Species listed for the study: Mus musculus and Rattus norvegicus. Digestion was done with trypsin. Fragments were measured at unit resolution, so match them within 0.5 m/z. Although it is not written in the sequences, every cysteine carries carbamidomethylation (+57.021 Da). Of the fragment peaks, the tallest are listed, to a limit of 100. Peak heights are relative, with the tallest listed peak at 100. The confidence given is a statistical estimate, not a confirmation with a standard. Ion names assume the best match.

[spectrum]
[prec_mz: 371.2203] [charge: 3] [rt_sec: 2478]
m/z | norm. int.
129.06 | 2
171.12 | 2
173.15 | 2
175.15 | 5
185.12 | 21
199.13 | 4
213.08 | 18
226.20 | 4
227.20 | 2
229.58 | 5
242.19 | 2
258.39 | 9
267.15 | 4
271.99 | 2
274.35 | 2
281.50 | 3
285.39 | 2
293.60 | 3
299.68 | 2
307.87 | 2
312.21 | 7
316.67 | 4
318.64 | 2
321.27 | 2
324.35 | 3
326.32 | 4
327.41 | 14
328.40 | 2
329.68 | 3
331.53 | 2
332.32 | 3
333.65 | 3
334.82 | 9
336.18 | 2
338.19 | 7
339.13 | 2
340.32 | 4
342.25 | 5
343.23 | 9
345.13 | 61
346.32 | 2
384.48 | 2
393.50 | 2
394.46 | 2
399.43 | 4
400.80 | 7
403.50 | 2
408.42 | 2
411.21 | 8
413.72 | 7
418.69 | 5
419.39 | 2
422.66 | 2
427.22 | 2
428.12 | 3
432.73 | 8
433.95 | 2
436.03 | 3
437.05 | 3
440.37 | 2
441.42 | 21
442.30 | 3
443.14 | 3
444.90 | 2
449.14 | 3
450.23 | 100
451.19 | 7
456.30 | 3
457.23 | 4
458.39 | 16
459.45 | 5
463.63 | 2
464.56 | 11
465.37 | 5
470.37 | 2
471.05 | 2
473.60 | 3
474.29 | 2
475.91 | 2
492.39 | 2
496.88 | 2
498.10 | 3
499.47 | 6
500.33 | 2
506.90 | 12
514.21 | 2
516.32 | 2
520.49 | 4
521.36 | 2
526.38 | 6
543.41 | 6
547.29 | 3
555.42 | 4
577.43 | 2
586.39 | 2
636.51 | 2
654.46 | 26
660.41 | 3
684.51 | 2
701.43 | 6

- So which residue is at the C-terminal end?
  Arginine, R.

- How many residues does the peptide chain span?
  11 residues in total.

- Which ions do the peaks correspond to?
  345.13 is b(4); 555.42 is b(6); 343.23 is y(3)-H2O; 441.42 is y(4)-NH3; 458.39 is y(4) or b(5); 654.46 is y(6) or b(7); 442.30 is y(4)-NH3 13C

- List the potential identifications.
  GVTSLPVPSVR
Estimated confidence: 0.99

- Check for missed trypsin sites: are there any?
  No site was missed.

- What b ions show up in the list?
  b4 and b6.